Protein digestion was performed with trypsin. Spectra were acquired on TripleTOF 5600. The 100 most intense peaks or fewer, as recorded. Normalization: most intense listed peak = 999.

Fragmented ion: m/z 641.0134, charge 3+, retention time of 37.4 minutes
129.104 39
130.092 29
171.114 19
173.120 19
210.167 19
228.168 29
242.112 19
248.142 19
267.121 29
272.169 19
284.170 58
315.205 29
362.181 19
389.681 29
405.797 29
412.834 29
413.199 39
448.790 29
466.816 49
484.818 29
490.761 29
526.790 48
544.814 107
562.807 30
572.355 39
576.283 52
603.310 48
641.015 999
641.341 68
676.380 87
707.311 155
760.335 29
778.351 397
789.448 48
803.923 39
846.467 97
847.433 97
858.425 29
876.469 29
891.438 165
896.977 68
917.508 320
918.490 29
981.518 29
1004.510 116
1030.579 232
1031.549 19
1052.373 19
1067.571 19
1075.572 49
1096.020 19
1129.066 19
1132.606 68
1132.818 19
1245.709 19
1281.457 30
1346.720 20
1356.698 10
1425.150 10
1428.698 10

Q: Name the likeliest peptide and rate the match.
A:
1. KVSPYTLGALIAMYEHK: firm, 99%

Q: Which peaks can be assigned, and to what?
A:
129.10,y1-18
171.11,int. LG
228.17,b2
284.17,y2
315.21,b3
389.68,y6^2
576.28,y4
603.31,int. PYTLGA
641.02,parent^3
707.31,y5
760.34,y6-18
778.35,y6
789.45,b7
803.92,y14^2
846.47,b8
847.43,y15^2
891.44,y7
896.98,y16^2
917.51,b9
1004.51,y8
1030.58,b10
1075.57,y9
1346.72,y12

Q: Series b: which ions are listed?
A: b2, b3, b7, b8, b9 and b10.

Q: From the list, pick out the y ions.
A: y2, y4, y5, y6, y7, y8, y9, y12, y14, y15 and y16.

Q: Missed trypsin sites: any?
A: It contains 1, located after K1.